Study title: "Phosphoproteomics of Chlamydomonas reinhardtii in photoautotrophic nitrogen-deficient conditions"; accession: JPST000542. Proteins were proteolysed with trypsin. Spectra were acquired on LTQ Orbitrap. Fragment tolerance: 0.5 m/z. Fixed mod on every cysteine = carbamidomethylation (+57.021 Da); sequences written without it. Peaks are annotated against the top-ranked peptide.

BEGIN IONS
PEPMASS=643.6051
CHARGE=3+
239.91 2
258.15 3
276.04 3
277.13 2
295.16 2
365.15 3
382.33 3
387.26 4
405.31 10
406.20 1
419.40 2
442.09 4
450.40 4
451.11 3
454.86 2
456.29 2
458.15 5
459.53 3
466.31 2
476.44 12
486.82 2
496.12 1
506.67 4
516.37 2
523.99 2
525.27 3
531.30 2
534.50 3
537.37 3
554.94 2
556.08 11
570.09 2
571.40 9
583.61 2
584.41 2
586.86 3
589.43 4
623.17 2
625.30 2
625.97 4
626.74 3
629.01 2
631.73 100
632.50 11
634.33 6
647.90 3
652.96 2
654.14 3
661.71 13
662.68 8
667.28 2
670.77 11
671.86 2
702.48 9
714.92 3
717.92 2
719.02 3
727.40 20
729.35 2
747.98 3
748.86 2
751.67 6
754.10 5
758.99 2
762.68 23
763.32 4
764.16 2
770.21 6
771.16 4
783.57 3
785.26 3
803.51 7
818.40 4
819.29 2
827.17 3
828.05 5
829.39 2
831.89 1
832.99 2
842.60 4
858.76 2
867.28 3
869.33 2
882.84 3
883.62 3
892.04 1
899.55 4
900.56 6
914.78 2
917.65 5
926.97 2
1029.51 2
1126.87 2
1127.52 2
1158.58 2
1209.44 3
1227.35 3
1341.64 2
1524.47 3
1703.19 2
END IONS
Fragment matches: 258.15 is y2-H2O, 387.26 is y3-H2O, 405.31 is y3, 406.20 is y3 iso1, 459.53 is y8^2, 476.44 is y4, 523.99 is y9^2, 571.40 is y5-H2O or y10-H2O^2, 589.43 is y5, 661.71 is b12-H2O^2, 670.77 is b12^2, 702.48 is y6, 727.40 is b13^2, 762.68 is b14^2, 770.21 is b7, 771.16 is b7 iso1, 803.51 is y7, 818.40 is b15-H2O^2, 899.55 is y8-H2O, 917.65 is y8
Potential peptides:
#1 EGDS[Phospho]GDELENTLLAEEK 0.99
Modifications: phosphorylation on S4 | Molecular formula: C75H122N19O38P | Calculated mass: 1927.7936 Da | Precursor mass error: -0.1 ppm | Intensity explained: 32%